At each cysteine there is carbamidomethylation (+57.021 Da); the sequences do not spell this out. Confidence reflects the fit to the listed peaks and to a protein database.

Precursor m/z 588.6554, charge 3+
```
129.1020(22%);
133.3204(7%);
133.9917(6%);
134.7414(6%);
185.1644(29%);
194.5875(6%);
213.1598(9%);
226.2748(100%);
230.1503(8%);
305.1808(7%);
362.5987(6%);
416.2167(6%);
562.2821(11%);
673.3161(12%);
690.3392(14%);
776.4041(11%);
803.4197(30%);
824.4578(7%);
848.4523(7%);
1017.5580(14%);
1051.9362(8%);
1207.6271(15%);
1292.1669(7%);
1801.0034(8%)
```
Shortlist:
* VLDTKW[+3.9949]TLLQEQGTK (confidence 90%)
Theoretical neutral mass: 1762.9465 Da
Error: -1.2 ppm
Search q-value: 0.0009
Stretches of unproven order: V1-L2, D3-K5, E11-Q12, G13-K15
Fragment matches: 129.1020 = y1-18 | 185.1644 = a2 | 213.1598 = b2 | 230.1503 = y2-18 | 305.1808 = y3 | 416.2167 = y4-17 | 562.2821 = y5 | 673.3161 = y6-17 | 690.3392 = y6 | 776.4041 = y13^2+ | 803.4197 = y7 | 848.4523 = b7 | 1017.5580 = y9 | 1207.6271 = y10

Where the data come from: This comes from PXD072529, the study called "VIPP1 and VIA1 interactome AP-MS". The study's record names Synechocystis sp. PCC 6803 and Chlamydomonas reinhardtii. The sample: extract: co-immunoprecipitation eluate, in-gel trypsin digest. Proteolysis was carried out with trypsin. Fragmentation = HCD.